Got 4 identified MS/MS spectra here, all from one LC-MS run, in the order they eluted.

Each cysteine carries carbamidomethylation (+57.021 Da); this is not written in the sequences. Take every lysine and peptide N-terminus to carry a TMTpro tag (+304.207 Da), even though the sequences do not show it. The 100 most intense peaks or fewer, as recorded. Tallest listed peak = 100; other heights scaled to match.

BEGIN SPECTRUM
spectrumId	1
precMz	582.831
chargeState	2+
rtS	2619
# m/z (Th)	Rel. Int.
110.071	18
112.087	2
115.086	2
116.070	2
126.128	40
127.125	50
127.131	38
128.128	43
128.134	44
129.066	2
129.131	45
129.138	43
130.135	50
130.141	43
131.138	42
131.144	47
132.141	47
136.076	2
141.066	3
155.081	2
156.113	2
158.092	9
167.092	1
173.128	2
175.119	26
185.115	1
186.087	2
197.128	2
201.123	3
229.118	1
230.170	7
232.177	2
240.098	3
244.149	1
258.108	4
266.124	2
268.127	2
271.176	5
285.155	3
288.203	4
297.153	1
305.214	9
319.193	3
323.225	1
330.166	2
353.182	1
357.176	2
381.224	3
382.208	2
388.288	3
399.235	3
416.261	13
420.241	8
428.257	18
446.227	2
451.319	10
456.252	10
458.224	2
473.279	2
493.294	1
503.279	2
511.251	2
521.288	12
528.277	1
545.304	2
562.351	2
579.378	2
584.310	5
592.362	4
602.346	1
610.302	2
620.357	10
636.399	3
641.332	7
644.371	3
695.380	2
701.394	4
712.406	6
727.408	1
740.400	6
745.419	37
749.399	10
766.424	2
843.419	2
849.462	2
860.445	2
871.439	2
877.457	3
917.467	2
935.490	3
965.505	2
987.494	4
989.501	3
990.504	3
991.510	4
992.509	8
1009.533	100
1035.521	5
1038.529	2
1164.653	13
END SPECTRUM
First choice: DTVEQLR, 0.99
Fragment assignments:
imm R-NH3 112.087
tag reporter 126.128
tag reporter 127.125
tag reporter 127.131
tag reporter 128.128
tag reporter 128.134
tag reporter 129.131
tag reporter 129.138
tag reporter 130.135
tag reporter 130.141
tag reporter 131.138
tag reporter 131.144
tag reporter 132.141
y1-NH3+ 158.092
y1+ 175.119
y2-NH3+ 271.176
y2+ 288.203
intact tag 305.214
int(TVE) 330.166
int(VEQ) 357.176
y3-NH3+ 399.235
y3+ 416.261
b1+ 420.241
int(TVEQ) 458.224
a2+ 493.294
b2-H2O+ 503.279
b2+ 521.288
y4-NH3+ 528.277
y4+ 545.304
a3+ 592.362
b3-H2O+ 602.346
b3+ 620.357
y5+ 644.371
y6-H2O+ 727.408
y6+ 745.419
b4+ 749.399
a5+ 849.462
b5+ 877.457
prec+ 1164.653

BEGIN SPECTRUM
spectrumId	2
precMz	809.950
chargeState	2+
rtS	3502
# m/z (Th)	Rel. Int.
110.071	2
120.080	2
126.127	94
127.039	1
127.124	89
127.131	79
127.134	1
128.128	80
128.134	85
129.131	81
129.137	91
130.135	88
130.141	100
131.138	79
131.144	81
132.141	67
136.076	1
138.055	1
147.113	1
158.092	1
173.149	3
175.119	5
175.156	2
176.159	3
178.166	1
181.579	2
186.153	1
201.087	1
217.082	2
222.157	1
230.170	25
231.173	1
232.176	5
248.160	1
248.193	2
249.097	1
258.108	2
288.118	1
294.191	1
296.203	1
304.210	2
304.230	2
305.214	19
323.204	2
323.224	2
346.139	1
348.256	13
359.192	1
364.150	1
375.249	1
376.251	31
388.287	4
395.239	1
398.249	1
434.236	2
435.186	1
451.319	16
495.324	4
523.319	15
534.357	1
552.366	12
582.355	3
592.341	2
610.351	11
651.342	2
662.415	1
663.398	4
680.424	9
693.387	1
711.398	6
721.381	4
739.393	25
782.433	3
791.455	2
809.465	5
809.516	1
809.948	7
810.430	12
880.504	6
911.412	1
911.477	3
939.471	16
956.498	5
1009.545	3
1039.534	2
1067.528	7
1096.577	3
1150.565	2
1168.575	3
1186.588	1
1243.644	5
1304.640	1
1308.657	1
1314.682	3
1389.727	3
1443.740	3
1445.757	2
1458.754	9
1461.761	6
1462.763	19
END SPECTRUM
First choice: AFSEAEQTK, 0.99
Fragment assignments:
imm F 120.080
tag reporter 126.127
tag reporter 127.124
tag reporter 127.131
tag reporter 127.134
tag reporter 128.128
tag reporter 128.134
tag reporter 129.131
tag reporter 129.137
tag reporter 130.135
tag reporter 130.141
tag reporter 131.138
tag reporter 131.144
tag reporter 132.141
int(EA) 201.087
int(SE) 217.082
int(EQ) 258.108
int(SEA) 288.118
intact tag 305.214
int(FSE-H2O) 346.139
a1+ 348.256
int(FSE) 364.150
b1+ 376.251
int(FSEA) 435.186
y1+ 451.319
a2+ 495.324
b2+ 523.319
y2-H2O+ 534.357
y2+ 552.366
a3+ 582.355
b3-H2O+ 592.341
b3+ 610.351
y3-H2O+ 662.415
y3-NH3+ 663.398
y3+ 680.424
a4+ 711.398
b4-H2O+ 721.381
b4+ 739.393
y4-H2O+ 791.455
prec++ 809.948
y5+ 880.504
a6+ 911.477
b6+ 939.471
y6+ 1009.545
a7+ 1039.534
b7+ 1067.528
y7+ 1096.577
b8-H2O+ 1150.565
b8+ 1168.575
y8+ 1243.644

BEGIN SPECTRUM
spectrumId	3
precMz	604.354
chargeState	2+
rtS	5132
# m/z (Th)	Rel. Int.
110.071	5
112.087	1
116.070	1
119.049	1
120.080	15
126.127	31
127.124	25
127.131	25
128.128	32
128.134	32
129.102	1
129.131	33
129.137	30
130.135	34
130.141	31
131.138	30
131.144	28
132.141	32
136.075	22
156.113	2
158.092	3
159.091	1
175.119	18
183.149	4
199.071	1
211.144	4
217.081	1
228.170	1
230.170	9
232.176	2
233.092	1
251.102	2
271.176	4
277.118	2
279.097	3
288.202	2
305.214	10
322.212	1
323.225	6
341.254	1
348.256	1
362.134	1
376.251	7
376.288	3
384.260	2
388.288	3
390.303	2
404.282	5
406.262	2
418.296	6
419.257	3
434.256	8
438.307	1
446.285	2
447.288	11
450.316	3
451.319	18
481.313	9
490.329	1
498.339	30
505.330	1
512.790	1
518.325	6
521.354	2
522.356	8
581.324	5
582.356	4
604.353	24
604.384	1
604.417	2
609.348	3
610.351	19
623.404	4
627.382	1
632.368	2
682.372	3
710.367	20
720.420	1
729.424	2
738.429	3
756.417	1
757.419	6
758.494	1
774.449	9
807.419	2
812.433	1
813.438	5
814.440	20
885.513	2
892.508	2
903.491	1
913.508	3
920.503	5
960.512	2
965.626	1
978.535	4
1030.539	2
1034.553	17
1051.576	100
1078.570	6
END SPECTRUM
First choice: EFEPLLR, 0.99
Fragment assignments:
imm R-NH3 112.087
imm F 120.080
tag reporter 126.127
tag reporter 127.124
tag reporter 127.131
tag reporter 128.128
tag reporter 128.134
tag reporter 129.131
tag reporter 129.137
tag reporter 130.135
tag reporter 130.141
tag reporter 131.138
tag reporter 131.144
tag reporter 132.141
y1-NH3+ 158.092
y1+ 175.119
y2-NH3+ 271.176
y2+ 288.202
intact tag 305.214
y3-NH3+ 384.260
a1+ 406.262
b1+ 434.256
y4-NH3+ 481.313
y4+ 498.339
b2+ 581.324
prec++ 604.353
y5-NH3+ 610.351
y5+ 627.382
a3+ 682.372
b3+ 710.367
y6-NH3+ 757.419
y6+ 774.449
b4+ 807.419
a5+ 892.508
b5+ 920.503
Probably mixed in: AAYFGVYDTAK [z=3] - b2+ 447.288, y1+ 451.319, y2+ 522.356, y3+ 623.404, y4+ 738.429, b5+ 814.440, b6+ 913.508

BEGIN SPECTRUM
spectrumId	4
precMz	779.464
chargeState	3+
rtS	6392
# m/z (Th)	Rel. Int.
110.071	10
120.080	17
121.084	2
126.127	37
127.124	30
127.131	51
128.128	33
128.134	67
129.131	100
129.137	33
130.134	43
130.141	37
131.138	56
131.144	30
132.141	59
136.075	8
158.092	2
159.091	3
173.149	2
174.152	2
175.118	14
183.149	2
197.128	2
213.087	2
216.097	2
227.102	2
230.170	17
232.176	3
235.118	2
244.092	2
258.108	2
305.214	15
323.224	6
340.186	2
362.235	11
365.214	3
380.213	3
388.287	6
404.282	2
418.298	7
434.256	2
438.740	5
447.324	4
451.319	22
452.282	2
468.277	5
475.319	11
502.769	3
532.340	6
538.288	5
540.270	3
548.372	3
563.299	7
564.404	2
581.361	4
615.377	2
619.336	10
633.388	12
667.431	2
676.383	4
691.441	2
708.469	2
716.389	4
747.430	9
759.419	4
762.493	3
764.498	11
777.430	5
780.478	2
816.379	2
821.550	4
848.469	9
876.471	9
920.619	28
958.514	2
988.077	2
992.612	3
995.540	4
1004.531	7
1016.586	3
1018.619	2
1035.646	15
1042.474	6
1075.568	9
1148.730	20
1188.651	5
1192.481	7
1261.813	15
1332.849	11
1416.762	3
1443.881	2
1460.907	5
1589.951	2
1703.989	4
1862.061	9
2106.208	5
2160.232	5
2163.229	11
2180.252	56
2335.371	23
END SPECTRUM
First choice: GIGTNEQAIIDVLTKR, 0.99
Fragment assignments:
tag reporter 126.127
tag reporter 127.124
tag reporter 127.131
tag reporter 128.128
tag reporter 128.134
tag reporter 129.131
tag reporter 129.137
tag reporter 130.134
tag reporter 130.141
tag reporter 131.138
tag reporter 131.144
tag reporter 132.141
y1-NH3+ 158.092
y1+ 175.118
intact tag 305.214
b1+ 362.235
a2+ 447.324
b2+ 475.319
b3+ 532.340
b4-H2O+ 615.377
b4+ 633.388
y3-NH3+ 691.441
y3+ 708.469
b5+ 747.430
y4+ 821.550
b6+ 876.471
y5+ 920.619
y15++ 988.077
b7+ 1004.531
y6-NH3+ 1018.619
y6+ 1035.646
b8+ 1075.568
y7+ 1148.730
b9+ 1188.651
y8+ 1261.813
y9+ 1332.849
b11+ 1416.762
y10-NH3+ 1443.881
y10+ 1460.907
y11+ 1589.951
y12+ 1703.989
y14+ 1862.061

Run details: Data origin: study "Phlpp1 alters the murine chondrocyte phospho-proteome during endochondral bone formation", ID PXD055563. Species: Mus musculus. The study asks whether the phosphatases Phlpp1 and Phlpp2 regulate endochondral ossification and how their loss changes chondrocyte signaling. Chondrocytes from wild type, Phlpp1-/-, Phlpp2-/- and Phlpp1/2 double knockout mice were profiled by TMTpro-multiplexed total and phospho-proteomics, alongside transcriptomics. Experimental condition: material: chondrocytes; extract: total protein (unenriched); fraction: 01. The protein sample was treated with trypsin for digestion. Instrument = Orbitrap Fusion Lumos.